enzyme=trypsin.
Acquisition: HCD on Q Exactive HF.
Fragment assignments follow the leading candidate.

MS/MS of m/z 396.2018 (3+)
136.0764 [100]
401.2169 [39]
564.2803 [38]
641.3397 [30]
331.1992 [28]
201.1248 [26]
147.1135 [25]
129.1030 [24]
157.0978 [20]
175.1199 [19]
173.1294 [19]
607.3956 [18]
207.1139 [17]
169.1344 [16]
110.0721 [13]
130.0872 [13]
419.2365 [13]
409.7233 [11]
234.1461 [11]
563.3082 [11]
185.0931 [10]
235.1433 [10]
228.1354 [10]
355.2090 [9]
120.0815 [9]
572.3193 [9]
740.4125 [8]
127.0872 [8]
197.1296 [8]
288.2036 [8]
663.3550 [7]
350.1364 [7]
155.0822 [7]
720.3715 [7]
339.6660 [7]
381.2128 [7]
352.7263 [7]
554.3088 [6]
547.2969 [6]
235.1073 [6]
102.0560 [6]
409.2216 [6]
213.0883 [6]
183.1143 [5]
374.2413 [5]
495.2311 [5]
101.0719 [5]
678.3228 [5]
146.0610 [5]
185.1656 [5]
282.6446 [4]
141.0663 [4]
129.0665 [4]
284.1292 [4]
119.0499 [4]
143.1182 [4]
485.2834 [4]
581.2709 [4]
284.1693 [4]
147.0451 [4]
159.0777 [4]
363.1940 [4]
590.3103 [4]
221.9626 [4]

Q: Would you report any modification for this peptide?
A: None.

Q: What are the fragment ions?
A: 136.0764 immonium Y | 641.3397 y_6 | 201.1248 y_2-NH3 | 147.1135 y_1 | 129.1030 y_1-H2O | 207.1139 a_2 | 110.0721 immonium H | 130.0872 y_1-NH3 | 419.2365 y_8^2 | 355.2090 y_3 | 740.4125 y_7 | 350.1364 b_3 | 554.3088 y_5 | 235.1073 b_2 | 101.0719 immonium Q

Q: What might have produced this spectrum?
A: YADPVSAQHAK (99%)

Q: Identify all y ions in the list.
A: y1, y3, y5, y6, y7 and y8.

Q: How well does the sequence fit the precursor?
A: The m/z calculates to 396.1999, so the error is +4.8 ppm.